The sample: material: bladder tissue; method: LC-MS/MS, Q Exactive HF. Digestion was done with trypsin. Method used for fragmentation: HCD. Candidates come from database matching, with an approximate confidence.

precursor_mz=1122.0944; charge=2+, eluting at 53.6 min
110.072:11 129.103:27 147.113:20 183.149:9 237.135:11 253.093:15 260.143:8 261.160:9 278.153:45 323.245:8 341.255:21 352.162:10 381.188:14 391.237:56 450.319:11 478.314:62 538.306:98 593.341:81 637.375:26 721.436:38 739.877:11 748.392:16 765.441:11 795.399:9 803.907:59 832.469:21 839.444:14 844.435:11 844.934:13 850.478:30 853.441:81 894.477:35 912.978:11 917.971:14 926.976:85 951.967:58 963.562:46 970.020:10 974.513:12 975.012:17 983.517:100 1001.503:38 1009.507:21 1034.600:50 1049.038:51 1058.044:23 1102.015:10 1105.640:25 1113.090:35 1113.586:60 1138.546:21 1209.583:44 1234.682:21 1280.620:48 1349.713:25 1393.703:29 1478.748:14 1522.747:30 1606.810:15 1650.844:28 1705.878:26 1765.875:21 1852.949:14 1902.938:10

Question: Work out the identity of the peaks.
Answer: 147.11 (y(1)+); 278.15 (y(2)+); 391.24 (y(3)+); 538.31 (y(4)+); 637.38 (y(5)+); 765.44 (y(6)+); 894.48 (y(7)+); 1009.51 (y(8)+); 1138.55 (y(9)+); 1209.58 (y(10)+); 1280.62 (y(11)+); 1393.70 (y(12)+); 1522.75 (y(13)+); 1650.84 (y(14)+); 1765.88 (y(15)+); 1902.94 (y(16)+); 951.97 (y(16)++); 1001.50 (y(17)++); 1058.04 (y(18)++); 341.26 (b(3)+); 478.31 (b(4)+); 593.34 (b(5)+); 721.44 (b(6)+); 850.48 (b(7)+); 963.56 (b(8)+); 1034.60 (b(9)+); 1105.64 (b(10)+); 1234.68 (b(11)+); 1349.71 (b(12)+); 1478.75 (b(13)+); 739.88 (b(13)++); 1606.81 (b(14)+); 803.91 (b(14)++); 1705.88 (b(15)+); 853.44 (b(15)++); 1852.95 (b(16)+); 926.98 (b(16)++); 983.52 (b(17)++); 1049.04 (b(18)++); 129.10 (y(1)-H2O+); 260.14 (y(2)-H2O+); 323.25 (b(3)-H2O+); 832.47 (b(7)-H2O+); 795.40 (b(14)-NH3++); 844.44 (b(15)-H2O++); 844.93 (b(15)-NH3++); 917.97 (b(16)-H2O++); 974.51 (b(17)-H2O++); 975.01 (b(17)-NH3++); 450.32 (a(4)+); 1113.09 (precursor-H2O++); 1113.59 (precursor-NH3++); 237.14 (VH internal); 253.09 (HD internal); 261.16 (FL internal); 352.16 (VHD internal); 381.19 (HDK internal); 110.07 (H immonium)

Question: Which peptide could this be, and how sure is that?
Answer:
#1 KLVHDKELAAEDEQVFLMK [99%]

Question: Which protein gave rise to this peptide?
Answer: Cytoplasmic dynein 1 light intermediate chain 2 (DYNC1LI2, O43237), residues 347 to 365.

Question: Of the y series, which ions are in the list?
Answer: y1, y2, y3, y4, y5, y6, y7, y8, y9, y10, y11, y12, y13, y14, y15, y16, y17 and y18.